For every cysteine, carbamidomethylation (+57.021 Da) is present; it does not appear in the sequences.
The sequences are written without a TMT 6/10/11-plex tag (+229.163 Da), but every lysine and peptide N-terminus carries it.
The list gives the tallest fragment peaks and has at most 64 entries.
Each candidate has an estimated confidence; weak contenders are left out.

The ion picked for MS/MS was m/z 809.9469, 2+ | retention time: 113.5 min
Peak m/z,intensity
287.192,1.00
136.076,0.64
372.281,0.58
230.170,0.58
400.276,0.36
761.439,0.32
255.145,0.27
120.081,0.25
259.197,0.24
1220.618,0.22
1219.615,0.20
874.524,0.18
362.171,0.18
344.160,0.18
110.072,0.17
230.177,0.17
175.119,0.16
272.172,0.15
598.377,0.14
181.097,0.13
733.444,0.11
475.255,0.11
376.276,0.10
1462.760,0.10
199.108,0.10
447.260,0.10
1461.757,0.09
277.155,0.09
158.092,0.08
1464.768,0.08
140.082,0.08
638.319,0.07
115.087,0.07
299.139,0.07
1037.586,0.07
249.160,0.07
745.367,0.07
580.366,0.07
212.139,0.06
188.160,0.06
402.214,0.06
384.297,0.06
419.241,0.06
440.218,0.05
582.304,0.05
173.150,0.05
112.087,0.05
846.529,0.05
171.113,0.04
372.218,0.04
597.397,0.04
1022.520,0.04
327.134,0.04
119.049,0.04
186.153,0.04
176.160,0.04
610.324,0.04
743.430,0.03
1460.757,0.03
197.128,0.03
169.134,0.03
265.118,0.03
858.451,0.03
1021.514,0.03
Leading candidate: GIPTYIYYFPR - firm
Modified residues: only the fixed ones
Formula: C78[13C]4H116N15[15N]O18
Calculated monoisotopic mass: 1617.8758 Da
Precursor mass error: +2.1 ppm
Explained intensity: 82%
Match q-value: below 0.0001
From protein: Chromodomain-helicase-DNA-binding protein 1-like (CHD1L, Q86WJ1)
Protein positions: 867-877
Protein's organism: Homo sapiens
Observed mass: 1617.879 Da
Annotated peaks:
R-NH3 immonium	112.087
F immonium	120.081
Y immonium	136.076
y1-NH3	158.092
int. PT-CO	171.113
y1	175.119
int. PT-H2O	181.097
int. PT	199.108
intact tag	230.170
int. YI-CO	249.160
y2-NH3	255.145
a1	259.197
int. TY	265.118
y2	272.172
int. YI	277.155
b1	287.192
int. YY-CO	299.139
int. YY	327.134
int. PTY-H2O	344.160
int. PTY	362.171
a2	372.281
b2	400.276
y3-NH3	402.214
y3	419.241
int. YIY	440.218
int. IPTY	475.255
b4-H2O	580.366
y4	582.304
b4	598.377
int. PTYIY	638.319
a5	733.444
b5-H2O	743.430
y5	745.367
b5	761.439
a6	846.529
y6	858.451
b6	874.524
y7	1021.514
b7	1037.586
y9	1219.615
y9 13C	1220.618

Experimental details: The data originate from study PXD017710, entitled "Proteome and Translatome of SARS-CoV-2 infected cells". Sample origin: Homo sapiens. Sample details: run type: fraction series; material: cells; fraction: 7. Proteins were proteolysed with trypsin. The fragmentation method was HCD, and the measurements were made on Q Exactive HF.